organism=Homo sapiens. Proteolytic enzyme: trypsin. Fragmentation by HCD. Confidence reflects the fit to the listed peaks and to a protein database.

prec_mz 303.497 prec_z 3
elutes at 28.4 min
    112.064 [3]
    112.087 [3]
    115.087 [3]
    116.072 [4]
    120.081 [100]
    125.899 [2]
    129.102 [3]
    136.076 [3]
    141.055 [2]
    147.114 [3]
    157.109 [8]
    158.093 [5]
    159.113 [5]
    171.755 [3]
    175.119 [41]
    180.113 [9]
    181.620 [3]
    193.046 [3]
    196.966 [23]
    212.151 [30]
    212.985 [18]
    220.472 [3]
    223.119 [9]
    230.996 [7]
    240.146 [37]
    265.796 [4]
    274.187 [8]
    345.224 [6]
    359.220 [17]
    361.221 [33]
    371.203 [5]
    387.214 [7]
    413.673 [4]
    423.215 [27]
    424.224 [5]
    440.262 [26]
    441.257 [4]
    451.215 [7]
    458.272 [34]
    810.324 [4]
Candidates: {"RM(ox)FPSVR": "high, 98%"}
Cleavages seen: 4 of 6 | Protein: T-box transcription factor TBX22 (TBX22, Q9Y458) | Protein's organism: Homo sapiens | Observed mass: 907.469 Da
What each peak is:
| m/z | ion |
|---|---|
| 120.081 | immonium F |
| 175.119 | y1 |
| 240.146 | b2-64 |
| 458.272 | y4 |
| 361.221 | y3 |
| 423.215 | a3 |
| 440.262 | y4-18 |
| 157.109 | y1-18 |
| 274.187 | y2 |
| 451.215 | b3 |
| 387.214 | b3-64 |
| 158.093 | y1-17 |
| 112.087 | immonium R-17 |